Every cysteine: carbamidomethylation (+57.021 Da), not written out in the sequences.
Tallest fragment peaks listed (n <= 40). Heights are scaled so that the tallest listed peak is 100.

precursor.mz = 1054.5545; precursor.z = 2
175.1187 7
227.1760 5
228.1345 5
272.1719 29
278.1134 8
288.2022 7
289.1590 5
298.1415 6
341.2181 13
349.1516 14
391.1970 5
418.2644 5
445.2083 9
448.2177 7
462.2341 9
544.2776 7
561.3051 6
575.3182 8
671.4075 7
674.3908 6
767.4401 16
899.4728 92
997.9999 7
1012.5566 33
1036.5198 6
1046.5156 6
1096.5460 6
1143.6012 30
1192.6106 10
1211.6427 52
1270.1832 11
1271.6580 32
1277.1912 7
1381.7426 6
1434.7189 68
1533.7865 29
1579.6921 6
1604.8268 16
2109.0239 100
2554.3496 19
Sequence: LLNYAVYQMLPSSWAVPR
Probability correct: 99%
Alternatives: nothing close
Matched intensity: 60% | Cleavages seen: 11 of 17 | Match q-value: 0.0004 | Protein: Fibronectin type-III domain-containing protein (NEMVEDRAFT_v1g242500, A7S317) | Protein positions: 136-153
Peaks accounted for: 899.4728 y8; 1434.7189 y12; 1012.5566 y9; 1271.6580 y11; 1143.6012 y10; 1533.7865 y13; 272.1719 y2; 1604.8268 y14; 349.1516 internal-NYA; 341.2181 b3; 1192.6106 b10-NH3; 462.2341 internal-LNYA; 278.1134 internal-NY; 575.3182 b5; 448.2177 internal-NYAV; 175.1187 y1; 1096.5460 b9; 674.3908 b6; 228.1345 internal-LN; 391.1970 internal-LNY; 227.1760 b2

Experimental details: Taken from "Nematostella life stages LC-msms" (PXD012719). The sample was prepared from Nematostella vectensis. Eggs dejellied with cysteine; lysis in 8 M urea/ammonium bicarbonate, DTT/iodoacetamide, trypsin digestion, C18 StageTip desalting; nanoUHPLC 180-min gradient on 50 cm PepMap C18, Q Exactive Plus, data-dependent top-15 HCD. Proteins were proteolysed with trypsin. Fragment m/z values are singly charged equivalents where a charge could be assigned, and as recorded otherwise.